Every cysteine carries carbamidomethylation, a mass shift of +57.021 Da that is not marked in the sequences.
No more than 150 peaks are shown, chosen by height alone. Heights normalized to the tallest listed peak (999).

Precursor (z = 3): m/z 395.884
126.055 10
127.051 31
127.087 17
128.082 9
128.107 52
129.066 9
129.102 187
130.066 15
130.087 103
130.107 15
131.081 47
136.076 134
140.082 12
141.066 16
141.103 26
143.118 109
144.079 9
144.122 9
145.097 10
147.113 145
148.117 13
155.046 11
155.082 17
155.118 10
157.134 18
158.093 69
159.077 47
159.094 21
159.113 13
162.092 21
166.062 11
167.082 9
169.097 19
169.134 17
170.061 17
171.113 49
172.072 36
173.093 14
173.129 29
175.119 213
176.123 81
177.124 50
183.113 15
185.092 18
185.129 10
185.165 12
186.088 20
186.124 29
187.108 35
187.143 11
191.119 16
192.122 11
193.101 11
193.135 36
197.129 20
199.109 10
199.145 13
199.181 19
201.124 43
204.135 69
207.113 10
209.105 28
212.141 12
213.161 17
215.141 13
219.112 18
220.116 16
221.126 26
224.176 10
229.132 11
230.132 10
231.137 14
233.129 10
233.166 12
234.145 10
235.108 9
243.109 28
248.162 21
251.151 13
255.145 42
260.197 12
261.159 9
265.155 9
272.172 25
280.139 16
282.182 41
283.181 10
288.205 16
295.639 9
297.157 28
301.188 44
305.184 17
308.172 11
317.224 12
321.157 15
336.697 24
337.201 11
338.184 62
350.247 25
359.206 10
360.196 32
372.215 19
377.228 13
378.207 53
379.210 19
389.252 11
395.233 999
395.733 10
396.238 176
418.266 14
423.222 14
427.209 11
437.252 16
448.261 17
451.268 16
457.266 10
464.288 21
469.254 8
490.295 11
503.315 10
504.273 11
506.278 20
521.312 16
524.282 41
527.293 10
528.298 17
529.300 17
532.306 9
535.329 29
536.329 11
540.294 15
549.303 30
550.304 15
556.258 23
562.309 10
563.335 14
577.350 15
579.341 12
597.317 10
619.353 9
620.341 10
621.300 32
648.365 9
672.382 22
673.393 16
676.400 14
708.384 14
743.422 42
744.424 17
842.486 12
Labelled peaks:
147.113 y1+ +K
204.135 y2+ +G
159.113 y3++ +L
464.288 y4+ +F
535.329 y5+ +A
672.382 y6+ +H
336.697 y6++
743.422 y7+ +A
372.215 y7++
842.486 y8+ +V
457.266 y9++ +A
159.077 b2+ +TG
129.102 y1-H2O+
130.087 y1-NH3+
186.124 y2-H2O+
187.108 y2-NH3+
141.066 b2-H2O+
131.081 a2+
243.109 internal-GNA
280.139 internal-AHA
308.172 internal-VAH
379.210 internal-AVAH
427.209 internal-AHAF
469.254 internal-HAFL
130.107 y1-H2O+ isotope
148.117 y1+ isotope
337.201 y6++ isotope
536.329 y5+ isotope
744.424 y7+ isotope
First choice: TGNAVAHAFLGK
Assignment confidence: very strong, 99%
Explained intensity: 21% | Backbone bonds with an ion: 10 of 11 | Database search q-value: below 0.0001

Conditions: Derived from Bombyx mori. Conditions of this sample: material: whole animal; time: pupa, day 3 post-pupation; stage: pupa. Enzyme: trypsin. How were the spectra acquired? On Orbitrap Exploris 480, using HCD.